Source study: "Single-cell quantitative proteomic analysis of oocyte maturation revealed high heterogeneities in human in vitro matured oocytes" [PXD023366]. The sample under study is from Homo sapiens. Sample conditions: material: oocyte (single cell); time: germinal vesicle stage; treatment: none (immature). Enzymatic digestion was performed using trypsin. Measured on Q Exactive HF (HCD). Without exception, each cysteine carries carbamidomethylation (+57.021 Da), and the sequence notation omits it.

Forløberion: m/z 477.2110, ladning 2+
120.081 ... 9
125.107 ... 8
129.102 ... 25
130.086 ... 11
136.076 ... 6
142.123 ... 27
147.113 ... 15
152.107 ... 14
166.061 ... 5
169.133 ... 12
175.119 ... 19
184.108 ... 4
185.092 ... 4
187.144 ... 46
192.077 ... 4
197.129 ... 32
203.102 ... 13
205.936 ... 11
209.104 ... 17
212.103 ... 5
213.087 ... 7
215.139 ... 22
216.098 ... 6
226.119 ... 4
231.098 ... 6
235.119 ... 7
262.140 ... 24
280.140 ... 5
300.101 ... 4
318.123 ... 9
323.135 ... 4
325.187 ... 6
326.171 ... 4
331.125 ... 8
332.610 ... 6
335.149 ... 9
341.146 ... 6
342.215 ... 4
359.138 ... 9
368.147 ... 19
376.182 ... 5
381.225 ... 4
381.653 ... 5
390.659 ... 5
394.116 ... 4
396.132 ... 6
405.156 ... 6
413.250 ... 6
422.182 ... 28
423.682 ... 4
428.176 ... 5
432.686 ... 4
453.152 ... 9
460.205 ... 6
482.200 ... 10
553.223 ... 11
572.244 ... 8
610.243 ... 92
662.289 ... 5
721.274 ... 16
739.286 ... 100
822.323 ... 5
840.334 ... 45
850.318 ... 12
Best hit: LTEGMSCR - 90%
Modified residues: only the fixed ones
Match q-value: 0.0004
Taxon: Homo sapiens
Order not fixed by the main ion series: none
Ions assigned:
- y1, 175.119
- a2, 187.144
- b2-H2O, 197.129
- internal TE-CO, 203.102
- internal TE-H2O, 213.087
- b2, 215.139
- internal TE, 231.098
- y2-NH3, 318.123
- b3-H2O, 326.171
- y2, 335.149
- y3-NH3, 405.156
- y3, 422.182
- y4, 553.223
- y5, 610.243
- y6-H2O, 721.274
- y6, 739.286
- y7-H2O, 822.323
- y7, 840.334